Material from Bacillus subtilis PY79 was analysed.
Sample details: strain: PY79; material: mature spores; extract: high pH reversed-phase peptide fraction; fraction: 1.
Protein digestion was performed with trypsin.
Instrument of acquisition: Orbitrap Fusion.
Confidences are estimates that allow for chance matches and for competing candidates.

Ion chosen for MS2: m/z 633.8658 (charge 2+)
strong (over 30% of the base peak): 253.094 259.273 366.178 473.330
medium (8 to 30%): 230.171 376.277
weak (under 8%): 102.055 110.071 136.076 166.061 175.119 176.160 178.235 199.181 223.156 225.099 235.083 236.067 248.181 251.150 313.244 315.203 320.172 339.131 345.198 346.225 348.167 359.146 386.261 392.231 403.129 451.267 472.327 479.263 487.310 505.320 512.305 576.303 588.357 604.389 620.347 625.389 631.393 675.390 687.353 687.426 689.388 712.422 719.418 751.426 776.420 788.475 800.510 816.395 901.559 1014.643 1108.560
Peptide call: DHIIISDPK[TMT6plex] 0.99
Modified residues: a TMT 6/10/11-plex tag on K9
Explained intensity: 70%
Bond coverage: 7 of 8
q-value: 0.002
Protein: Spore coat protein GerQ (gerQ, P39620)
Species: Bacillus subtilis
Residues whose order the peaks leave open: D1-H2
What each peak is: {"110.071": "imm. H", "223.156": "int HI-CO", "225.099": "a2", "230.171": "cleaved tag", "235.083": "b2-H2O", "251.150": "int HI", "253.094": "b2", "348.167": "b3-H2O", "366.178": "b3", "376.277": "y1", "451.267": "a4", "473.330": "y2", "479.263": "b4", "588.357": "y3", "675.390": "y4", "788.475": "y5", "901.559": "y6", "1014.643": "y7"}